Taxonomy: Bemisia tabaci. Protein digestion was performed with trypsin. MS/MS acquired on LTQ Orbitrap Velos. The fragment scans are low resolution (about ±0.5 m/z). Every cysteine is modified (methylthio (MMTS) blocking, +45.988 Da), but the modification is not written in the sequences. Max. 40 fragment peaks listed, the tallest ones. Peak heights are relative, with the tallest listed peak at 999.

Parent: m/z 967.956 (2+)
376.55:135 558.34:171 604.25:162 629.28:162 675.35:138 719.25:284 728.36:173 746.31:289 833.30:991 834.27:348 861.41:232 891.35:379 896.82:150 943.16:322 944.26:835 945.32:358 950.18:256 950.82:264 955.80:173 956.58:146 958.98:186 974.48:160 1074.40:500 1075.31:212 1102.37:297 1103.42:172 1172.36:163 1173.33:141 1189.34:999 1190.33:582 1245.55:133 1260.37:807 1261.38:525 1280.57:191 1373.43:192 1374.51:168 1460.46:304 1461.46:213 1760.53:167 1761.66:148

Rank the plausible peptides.
- VFEVSLADLQNDNDAER 99%

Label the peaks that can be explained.
604.25 is y5 | 719.25 is y6 | 833.30 is y7 | 1074.40 is y9 | 1189.34 is y10 | 1260.37 is y11 | 1373.43 is y12 | 1460.46 is y13 | 675.35 is b6 | 746.31 is b7 | 861.41 is b8 | 974.48 is b9 | 1102.37 is b10 | 1760.53 is b16 | 944.26 is y8-NH3 | 1172.36 is y10-NH3 | 728.36 is b7-H2O | 958.98 is precursor-H2O^2+ | 834.27 is y7 iso1 | 945.32 is y8-NH3 iso1 | 1075.31 is y9 iso1 | 1103.42 is b10 iso1 | 1173.33 is y10-NH3 iso1 | 1190.33 is y10 iso1 | 1261.38 is y11 iso1 | 1374.51 is y12 iso1 | 1461.46 is y13 iso1 | 1761.66 is b16 iso1

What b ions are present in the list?
b6, b7, b8, b9, b10 and b16.

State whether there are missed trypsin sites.
None present.

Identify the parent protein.
Small ribosomal subunit protein eS1 (BEMITA_LOCUS1929, A0A9P0EZI5), residues 66 to 82; the same sequence is also encoded elsewhere (other genes: 1).